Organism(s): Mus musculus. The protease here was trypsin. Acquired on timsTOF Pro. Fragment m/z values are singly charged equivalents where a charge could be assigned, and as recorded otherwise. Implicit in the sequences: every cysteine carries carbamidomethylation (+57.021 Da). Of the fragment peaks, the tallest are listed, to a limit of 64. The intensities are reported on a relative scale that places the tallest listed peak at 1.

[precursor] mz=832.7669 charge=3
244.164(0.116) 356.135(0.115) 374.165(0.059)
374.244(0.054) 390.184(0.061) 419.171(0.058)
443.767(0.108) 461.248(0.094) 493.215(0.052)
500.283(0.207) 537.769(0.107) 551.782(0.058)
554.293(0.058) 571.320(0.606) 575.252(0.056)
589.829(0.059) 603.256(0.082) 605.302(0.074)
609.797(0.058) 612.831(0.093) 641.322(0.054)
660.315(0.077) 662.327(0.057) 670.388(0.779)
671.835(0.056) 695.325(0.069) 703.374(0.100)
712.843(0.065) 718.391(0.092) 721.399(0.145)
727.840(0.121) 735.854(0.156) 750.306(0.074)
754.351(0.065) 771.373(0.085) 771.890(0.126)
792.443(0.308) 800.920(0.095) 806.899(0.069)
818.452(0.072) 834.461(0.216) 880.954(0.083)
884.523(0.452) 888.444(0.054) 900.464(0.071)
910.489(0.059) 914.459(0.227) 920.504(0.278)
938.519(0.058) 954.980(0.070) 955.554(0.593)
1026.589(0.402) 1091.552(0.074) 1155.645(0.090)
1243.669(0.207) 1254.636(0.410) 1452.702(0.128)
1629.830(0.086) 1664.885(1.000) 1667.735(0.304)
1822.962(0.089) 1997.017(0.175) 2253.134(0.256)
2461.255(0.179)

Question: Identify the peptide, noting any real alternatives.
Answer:
1. KFNALFAQGNYSEAAK[hydroxyisobutyryl]VAANAPK	0.90

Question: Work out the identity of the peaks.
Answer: 670.388 = y7, 571.320 = y6, 955.554 = y9, 884.523 = y8, 1254.636 = b11, 1026.589 = y10, 792.443 = b7, 920.504 = b8, 2253.134 = b21, 500.283 = y5, 1997.017 = b18, 735.854 = b13(2+), 721.399 = b6, 1452.702 = b13-H2O, 244.164 = y2, 537.769 = b10-NH3(2+), 703.374 = y13(2+), 461.248 = b4, 612.831 = y12-H2O(2+), 1155.645 = y11, 771.373 = b14(2+), 1091.552 = b10, 954.980 = b17-NH3(2+), 806.899 = b15(2+), 938.519 = y9-NH3, 554.293 = y6-NH3, 662.327 = b12-H2O(2+), 888.444 = y17(2+)

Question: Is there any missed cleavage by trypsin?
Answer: After K1; 1 in total.